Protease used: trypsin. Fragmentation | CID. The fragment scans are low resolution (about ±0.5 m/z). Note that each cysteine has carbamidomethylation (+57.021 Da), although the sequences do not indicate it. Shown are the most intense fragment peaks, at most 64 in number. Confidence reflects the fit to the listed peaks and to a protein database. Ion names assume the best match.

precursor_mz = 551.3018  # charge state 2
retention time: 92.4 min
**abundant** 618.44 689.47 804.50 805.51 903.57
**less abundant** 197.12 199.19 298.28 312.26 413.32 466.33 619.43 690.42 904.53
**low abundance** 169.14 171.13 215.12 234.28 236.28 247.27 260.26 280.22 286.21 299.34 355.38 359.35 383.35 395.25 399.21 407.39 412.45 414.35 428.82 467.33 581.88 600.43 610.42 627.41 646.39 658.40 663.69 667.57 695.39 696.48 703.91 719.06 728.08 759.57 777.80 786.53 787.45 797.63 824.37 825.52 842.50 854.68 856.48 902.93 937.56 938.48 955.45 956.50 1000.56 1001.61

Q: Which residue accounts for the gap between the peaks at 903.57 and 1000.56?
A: Difference 96.99, in line with proline (P) (residue mass 97.05).

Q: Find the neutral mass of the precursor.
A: The m/z less the proton mass (1.00728), all multiplied by 2, is 1100.589 Da.

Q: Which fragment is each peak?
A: 260.26: y2 | 407.39: y3 | 618.44: y5 | 689.47: y6 | 804.50: y7 | 903.57: y8 | 1000.56: y9 | 199.19: b2 | 298.28: b3 | 413.32: b4 | 695.39: b7 | 842.50: b8 | 955.45: b9 | 280.22: b3-H2O | 395.25: b4-H2O | 466.33: b5-H2O | 824.37: b8-H2O | 937.56: b9-H2O | 171.13: a2 | 414.35: b4 M+1 | 467.33: b5-H2O M+1 | 619.43: y5 M+1 | 690.42: y6 M+1 | 696.48: b7 M+1 | 805.51: y7 M+1 | 904.53: y8 M+1 | 956.50: b9 M+1 | 1001.61: y9 M+1

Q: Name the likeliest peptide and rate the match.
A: TPVDAPNFLK
Conf.: 99%
Lower-ranked matches: n/a

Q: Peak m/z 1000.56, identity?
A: The ion y9 gives the peak at m/z 1000.56; it corresponds to the last 9 residues (PVDAPNFLK), charge 1+.